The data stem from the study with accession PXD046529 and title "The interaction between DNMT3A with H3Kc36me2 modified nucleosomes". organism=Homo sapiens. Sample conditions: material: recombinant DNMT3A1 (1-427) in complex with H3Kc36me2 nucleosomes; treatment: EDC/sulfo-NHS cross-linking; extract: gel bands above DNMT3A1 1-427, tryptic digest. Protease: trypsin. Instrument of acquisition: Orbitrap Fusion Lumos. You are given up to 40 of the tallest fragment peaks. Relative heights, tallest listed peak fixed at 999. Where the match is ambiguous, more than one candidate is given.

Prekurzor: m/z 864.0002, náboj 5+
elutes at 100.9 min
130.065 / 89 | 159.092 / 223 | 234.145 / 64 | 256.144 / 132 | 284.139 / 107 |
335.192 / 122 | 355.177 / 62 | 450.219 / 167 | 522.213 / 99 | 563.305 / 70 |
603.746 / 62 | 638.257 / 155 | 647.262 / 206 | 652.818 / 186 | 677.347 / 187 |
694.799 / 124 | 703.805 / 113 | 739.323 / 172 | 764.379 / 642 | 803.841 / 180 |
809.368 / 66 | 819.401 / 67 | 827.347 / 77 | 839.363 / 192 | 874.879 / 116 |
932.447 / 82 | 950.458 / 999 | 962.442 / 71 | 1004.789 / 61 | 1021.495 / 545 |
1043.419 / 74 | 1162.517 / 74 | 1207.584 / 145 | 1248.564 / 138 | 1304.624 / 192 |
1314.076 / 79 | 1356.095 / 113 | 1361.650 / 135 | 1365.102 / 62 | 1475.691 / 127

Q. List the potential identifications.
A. NKHM[+15.9949]NADTDYSIAEAAFNKGETAMTINGPWAWSNIDTSK, highly likely

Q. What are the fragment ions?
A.
m/z 234.145: y2
m/z 256.144: internal-PW-CO
m/z 284.139: internal-PW
m/z 335.192: y3
m/z 355.177: internal-PWA
m/z 450.219: y4
m/z 522.213: b9++
m/z 563.305: y5
m/z 603.746: b10++
m/z 638.257: b11-H2O++
m/z 647.262: b11++
m/z 652.818: y11++
m/z 677.347: y6
m/z 694.799: b12-H2O++
m/z 703.805: b12++
m/z 739.323: b13++
m/z 764.379: y7
m/z 803.841: b14++
m/z 827.347: b7
m/z 839.363: b15++
m/z 874.879: b16++
m/z 932.447: y8-H2O
m/z 950.458: y8
m/z 1004.789: b28+++
m/z 1021.495: y9
m/z 1043.419: b9
m/z 1162.517: b21++
m/z 1207.584: y10
m/z 1248.564: b23++
m/z 1304.624: y11
m/z 1314.076: b24++
m/z 1356.095: b25-NH3++
m/z 1361.650: y12
m/z 1475.691: y13

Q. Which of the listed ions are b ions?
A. b7, b9, b10, b11, b12, b13, b14, b15, b16, b21, b23, b24 and b28.

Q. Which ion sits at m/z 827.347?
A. The peak at m/z 827.347 belongs to b7, i.e. the first 7 residues (NKHMNAD), charge 1+.